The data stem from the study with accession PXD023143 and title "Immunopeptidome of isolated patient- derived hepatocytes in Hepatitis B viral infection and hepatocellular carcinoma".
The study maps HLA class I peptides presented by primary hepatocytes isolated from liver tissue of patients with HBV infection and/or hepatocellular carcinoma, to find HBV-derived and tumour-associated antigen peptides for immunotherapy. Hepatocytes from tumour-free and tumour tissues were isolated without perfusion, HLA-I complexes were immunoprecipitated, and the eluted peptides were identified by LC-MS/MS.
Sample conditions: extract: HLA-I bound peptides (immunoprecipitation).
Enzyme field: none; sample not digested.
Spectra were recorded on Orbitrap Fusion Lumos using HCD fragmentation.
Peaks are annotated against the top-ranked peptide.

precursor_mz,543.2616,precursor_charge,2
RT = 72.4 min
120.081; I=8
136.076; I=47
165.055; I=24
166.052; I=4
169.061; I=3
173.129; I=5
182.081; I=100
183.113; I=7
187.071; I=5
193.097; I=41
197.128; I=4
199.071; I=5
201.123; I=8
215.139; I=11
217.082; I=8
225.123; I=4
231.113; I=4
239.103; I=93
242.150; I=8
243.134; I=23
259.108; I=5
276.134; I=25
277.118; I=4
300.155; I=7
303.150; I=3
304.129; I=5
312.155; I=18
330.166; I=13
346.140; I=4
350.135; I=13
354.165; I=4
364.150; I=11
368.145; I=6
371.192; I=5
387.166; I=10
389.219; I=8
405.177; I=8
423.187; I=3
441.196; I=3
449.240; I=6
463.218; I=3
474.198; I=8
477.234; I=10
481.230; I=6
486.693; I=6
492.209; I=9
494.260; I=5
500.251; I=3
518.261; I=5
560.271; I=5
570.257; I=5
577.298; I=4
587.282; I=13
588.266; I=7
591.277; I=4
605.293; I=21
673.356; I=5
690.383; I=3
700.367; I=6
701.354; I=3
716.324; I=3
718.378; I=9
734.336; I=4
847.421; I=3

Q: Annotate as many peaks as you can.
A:
* 182.081 = y1 +Y
* 239.103 = y2 +G
* 368.145 = y3 +E
* 481.230 = y4 +L
* 201.123 = b2 +LS
* 330.166 = b3 +E
* 477.234 = b4 +F
* 605.293 = b5 +Q
* 718.378 = b6 +L
* 847.421 = b7 +E
* 350.135 = y3-H2O
* 463.218 = y4-H2O
* 591.277 = y5-H2O
* 183.113 = b2-H2O
* 312.155 = b3-H2O
* 587.282 = b5-H2O
* 588.266 = b5-NH3
* 700.367 = b6-H2O
* 701.354 = b6-NH3
* 173.129 = a2
* 449.240 = a4
* 577.298 = a5
* 690.383 = a6
* 169.061 = int EG-H2O
* 187.071 = int EG
* 199.071 = int SE-H2O
* 215.139 = int LE-CO
* 217.082 = int SE
* 225.123 = int LE-H2O
* 242.150 = int QL
* 243.134 = int LE
* 259.108 = int EF-H2O
* 276.134 = int FQ
* 277.118 = int EF
* 300.155 = int LEG
* 346.140 = int SEF-H2O
* 364.150 = int SEF
* 371.192 = int QLE
* 387.166 = int EFQ-H2O
* 389.219 = int FQL
* 405.177 = int EFQ
* 492.209 = int SEFQ
* 518.261 = int EFQL
* 120.081 = imm F
* 136.076 = imm Y

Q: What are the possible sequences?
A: {"LSEFQLEGY": "99%"}